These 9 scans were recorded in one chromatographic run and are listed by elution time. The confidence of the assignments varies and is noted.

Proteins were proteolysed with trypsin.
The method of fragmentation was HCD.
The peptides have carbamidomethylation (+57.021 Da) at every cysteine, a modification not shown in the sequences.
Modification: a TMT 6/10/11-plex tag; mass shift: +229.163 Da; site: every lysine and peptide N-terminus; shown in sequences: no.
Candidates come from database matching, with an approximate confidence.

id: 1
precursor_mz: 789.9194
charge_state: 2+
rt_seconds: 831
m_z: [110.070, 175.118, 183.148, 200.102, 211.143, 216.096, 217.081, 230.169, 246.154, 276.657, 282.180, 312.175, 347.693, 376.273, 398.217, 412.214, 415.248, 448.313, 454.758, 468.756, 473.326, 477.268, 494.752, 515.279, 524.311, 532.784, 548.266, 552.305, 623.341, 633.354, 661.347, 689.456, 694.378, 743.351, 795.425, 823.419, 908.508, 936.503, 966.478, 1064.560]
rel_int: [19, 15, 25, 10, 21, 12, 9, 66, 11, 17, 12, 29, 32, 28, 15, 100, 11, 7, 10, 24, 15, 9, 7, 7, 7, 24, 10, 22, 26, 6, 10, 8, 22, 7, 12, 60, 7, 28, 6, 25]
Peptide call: GQHAAEIQPLAQS
Confidence in the match: 99%
Share of listed intensity explained: 71%
Bond coverage: 7 of 12
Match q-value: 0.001
Peak annotations: 412.214: b6(2+); 230.169: whole tag; 823.419: b6; 936.503: b7; 623.341: b4; 1064.560: b8; 183.148: internal PL-CO; 532.784: b8(2+); 468.756: b7(2+); 694.378: b5; 552.305: b3; 211.143: internal PL; 110.070: imm. H; 398.217: b2-NH3; 216.096: y2-H2O; 795.425: a6; 282.180: internal PLA; 415.248: b2; 200.102: internal AQ; 217.081: y2-NH3; 524.311: a3; 908.508: a7; 515.279: y5

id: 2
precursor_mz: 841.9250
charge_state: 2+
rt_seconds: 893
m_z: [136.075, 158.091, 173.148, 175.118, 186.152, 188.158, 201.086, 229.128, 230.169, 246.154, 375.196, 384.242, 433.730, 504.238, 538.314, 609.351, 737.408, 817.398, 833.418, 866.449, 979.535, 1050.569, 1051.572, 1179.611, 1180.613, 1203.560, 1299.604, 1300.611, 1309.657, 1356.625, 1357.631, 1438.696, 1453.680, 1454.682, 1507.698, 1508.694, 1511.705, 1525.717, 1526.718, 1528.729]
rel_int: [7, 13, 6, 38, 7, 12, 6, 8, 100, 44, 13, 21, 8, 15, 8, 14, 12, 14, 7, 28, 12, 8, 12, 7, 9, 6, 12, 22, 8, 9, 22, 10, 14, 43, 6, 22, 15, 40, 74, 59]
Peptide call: PGPGAQELAEEEAR
Confidence in the match: 90%
Share of listed intensity explained: 50%
Bond coverage: 12 of 13
Peak annotations: 230.169: whole tag; 246.154: y2; 175.118: y1; 866.449: b7; 384.242: b2; 504.238: y4; 817.398: y7; 609.351: b5; 158.091: y1-NH3; 375.196: y3; 737.408: b6; 979.535: b8; 1299.604: y12; 1180.613: b10+i; 1356.625: y13; 1050.569: b9; 538.314: b4; 229.128: y2-NH3; 1179.611: b10; 833.418: parent-NH3(2+)

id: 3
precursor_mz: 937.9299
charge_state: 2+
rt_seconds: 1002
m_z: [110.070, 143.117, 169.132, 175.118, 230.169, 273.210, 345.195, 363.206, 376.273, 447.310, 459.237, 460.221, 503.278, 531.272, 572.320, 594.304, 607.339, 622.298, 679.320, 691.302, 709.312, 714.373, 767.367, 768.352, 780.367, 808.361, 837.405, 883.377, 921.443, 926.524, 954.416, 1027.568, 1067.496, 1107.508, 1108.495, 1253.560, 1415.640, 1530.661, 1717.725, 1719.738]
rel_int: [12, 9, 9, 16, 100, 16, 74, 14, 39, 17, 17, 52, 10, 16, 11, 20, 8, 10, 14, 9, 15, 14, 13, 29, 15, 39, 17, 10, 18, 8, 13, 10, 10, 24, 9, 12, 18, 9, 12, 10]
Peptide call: unknown

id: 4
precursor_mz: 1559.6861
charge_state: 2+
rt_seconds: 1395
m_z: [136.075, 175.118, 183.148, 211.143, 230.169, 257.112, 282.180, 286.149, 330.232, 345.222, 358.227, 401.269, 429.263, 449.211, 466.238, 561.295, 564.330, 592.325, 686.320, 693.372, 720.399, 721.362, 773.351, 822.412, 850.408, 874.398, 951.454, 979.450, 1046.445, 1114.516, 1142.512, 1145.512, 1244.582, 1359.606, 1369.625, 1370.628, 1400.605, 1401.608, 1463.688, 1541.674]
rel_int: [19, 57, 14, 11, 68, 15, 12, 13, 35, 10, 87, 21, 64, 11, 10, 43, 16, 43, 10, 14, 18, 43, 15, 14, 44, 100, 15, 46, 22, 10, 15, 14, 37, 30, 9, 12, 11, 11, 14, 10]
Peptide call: QAYEEEYGSNLEDDVVGDTSGYYQR at M+2
Confidence in the match: 99%
Share of listed intensity explained: 84%
Bond coverage: 17 of 24
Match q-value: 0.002
Peak annotations: 874.398: y7; 358.227: b1; 230.169: whole tag; 429.263: b2; 175.118: y1; 979.450: b6; 850.408: b5; 721.362: b4; 592.325: b3; 1244.582: y11; 330.232: a1; 1359.606: y12; 1046.445: y9; 401.269: a2; 136.075: imm. Y; 564.330: a3; 773.351: y6; 1142.512: b7; 951.454: a6; 822.412: a5; 693.372: a4; 1145.512: y10; 286.149: y2-NH3; 449.211: y3-NH3; 1401.608: b10+i; 1400.605: b10; 466.238: y3; 686.320: y5; 1114.516: a7

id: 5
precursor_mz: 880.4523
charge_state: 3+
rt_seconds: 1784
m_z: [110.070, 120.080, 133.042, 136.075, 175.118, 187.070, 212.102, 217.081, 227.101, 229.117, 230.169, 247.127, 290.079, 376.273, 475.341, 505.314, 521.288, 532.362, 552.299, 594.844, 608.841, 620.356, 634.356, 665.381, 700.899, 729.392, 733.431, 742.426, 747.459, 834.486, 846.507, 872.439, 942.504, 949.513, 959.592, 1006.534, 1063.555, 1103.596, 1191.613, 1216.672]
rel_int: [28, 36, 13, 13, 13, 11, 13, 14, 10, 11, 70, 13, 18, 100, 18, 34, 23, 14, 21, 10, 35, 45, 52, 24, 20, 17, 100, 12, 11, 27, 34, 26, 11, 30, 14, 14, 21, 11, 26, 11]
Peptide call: YQVITN(deam)GGQCEAELIVEEK
Confidence in the match: 99%
Share of listed intensity explained: 55%
Bond coverage: 12 of 18
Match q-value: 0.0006
Peak annotations: 376.273: y1; 230.169: whole tag; 634.356: y3; 620.356: b3; 846.507: y5; 505.314: y2; 949.513: b6; 834.486: b5; 1191.613: b9; 521.288: b2; 1063.555: b8; 290.079: internal CE; 1006.534: b7; 217.081: internal TN(deam); 959.592: y6; 133.042: imm. C(cam); 136.075: imm. Y; 229.117: internal VE

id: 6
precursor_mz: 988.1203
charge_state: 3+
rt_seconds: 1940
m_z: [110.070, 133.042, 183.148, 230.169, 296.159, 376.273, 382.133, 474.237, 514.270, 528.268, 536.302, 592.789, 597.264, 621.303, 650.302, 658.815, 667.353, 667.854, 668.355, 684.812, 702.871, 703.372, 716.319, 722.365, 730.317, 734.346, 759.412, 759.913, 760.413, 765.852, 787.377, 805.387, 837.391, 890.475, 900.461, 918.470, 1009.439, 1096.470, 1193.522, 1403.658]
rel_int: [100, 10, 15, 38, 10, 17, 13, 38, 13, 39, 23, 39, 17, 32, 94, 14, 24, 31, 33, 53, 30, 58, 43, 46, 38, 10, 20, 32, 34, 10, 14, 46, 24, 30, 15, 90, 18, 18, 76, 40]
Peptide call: EDFPSLHEDCVPLPSGDDGECK at M+1
Confidence in the match: 99%
Share of listed intensity explained: 68%
Bond coverage: 16 of 21
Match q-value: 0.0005
Peak annotations: 110.070: imm. H; 650.302: b9(2+); 918.470: b6; 1193.522: y9; 805.387: b5; 722.365: y4; 1403.658: y11; 528.268: b7(2+); 592.789: b8(2+); 474.237: b2; 230.169: whole tag; 730.317: b10(2+); 621.303: b3; 890.475: a6; 837.391: y5; 536.302: y2; 1096.470: y8; 1009.439: y7; 376.273: y1; 597.264: y9(2+); 900.461: b6-H2O; 787.377: b5-H2O; 382.133: internal HED; 133.042: imm. C(cam)

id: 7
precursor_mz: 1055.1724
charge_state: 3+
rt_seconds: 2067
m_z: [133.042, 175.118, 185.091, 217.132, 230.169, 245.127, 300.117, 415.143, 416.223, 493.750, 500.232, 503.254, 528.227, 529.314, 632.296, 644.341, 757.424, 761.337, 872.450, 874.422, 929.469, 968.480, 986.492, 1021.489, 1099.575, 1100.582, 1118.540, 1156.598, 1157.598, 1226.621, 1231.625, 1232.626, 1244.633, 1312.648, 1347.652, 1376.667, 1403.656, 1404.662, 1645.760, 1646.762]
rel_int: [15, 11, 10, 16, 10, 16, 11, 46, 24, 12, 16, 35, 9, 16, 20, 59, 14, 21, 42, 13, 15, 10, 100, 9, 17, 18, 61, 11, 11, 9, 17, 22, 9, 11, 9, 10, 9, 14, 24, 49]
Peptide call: GLEDLDGGLGSCIPSDDLPFLEESPSGR at M+2
Confidence in the match: 99%
Share of listed intensity explained: 91%
Bond coverage: 19 of 27
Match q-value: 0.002
Peak annotations: 986.492: b8; 1118.540: y10; 644.341: b4; 1646.762: y15+i; 415.143: internal PSDD; 872.450: b6; 503.254: y5; 416.223: y4; 1645.760: y15; 1232.626: y11+i; 761.337: y7; 632.296: y6; 1100.582: b9+i; 1099.575: b9; 1231.625: y11; 529.314: b3; 245.127: internal PF; 217.132: internal PF-CO; 133.042: imm. C(cam); 929.469: b7; 757.424: b5; 1404.662: b12+i; 874.422: y8; 175.118: y1; 300.117: internal PSD; 1156.598: b10; 1157.598: b10+i; 185.091: internal PS; 968.480: b8-H2O; 230.169: whole tag; 528.227: internal PSDDL; 1021.489: y9; 1403.656: b12

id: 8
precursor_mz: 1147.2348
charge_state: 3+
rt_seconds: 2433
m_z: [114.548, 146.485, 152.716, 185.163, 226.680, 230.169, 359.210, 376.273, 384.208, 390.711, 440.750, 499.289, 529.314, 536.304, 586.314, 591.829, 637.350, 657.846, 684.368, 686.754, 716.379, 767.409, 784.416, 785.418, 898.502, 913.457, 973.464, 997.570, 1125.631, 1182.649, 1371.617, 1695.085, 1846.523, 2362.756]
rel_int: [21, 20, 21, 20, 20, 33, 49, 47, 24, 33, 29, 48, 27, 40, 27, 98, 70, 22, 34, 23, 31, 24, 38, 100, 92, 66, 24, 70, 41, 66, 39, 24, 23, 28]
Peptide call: EPEVTIVQGLVDMEVQADEDVEFTCK at M+1
Confidence in the match: 99%
Share of listed intensity explained: 59%
Bond coverage: 13 of 25
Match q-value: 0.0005
Peak annotations: 785.418: b5; 898.502: b6; 637.350: y3; 997.570: b7; 1182.649: b9; 913.457: y5; 359.210: b1; 376.273: y1; 1125.631: b8; 536.304: y2; 1371.617: y9; 784.416: y4; 684.368: b4; 230.169: whole tag; 767.409: b5-H2O

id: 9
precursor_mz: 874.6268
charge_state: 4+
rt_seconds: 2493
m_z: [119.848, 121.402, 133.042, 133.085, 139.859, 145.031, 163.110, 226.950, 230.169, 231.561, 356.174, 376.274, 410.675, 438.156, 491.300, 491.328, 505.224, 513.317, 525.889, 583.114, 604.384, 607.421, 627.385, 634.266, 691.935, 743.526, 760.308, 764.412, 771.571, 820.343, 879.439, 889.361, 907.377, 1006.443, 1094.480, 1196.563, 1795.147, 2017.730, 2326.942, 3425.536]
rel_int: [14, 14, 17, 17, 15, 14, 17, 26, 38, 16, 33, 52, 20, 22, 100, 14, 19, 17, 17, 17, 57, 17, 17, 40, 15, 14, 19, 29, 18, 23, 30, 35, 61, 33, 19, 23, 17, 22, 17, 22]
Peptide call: CDEWSVSSNGQIECESAESTEDCIDK at M+2
Confidence in the match: 65%
Also possible: CDEWSVSSN(deam)GQIECESAESTEDCIDK at M+1 [20%]
Deamidation and a 13C precursor both add about 1 Da.
Peak annotations, taking the likeliest candidate: 491.300: y2; 907.377: b5; 604.384: y3; 376.274: y1; 634.266: b3; 230.169: whole tag; 889.361: b5-H2O; 1006.443: b6; 879.439: y5; 764.412: y4; 820.343: b4; 1196.563: y8; 505.224: b2; 133.042: imm. C(cam)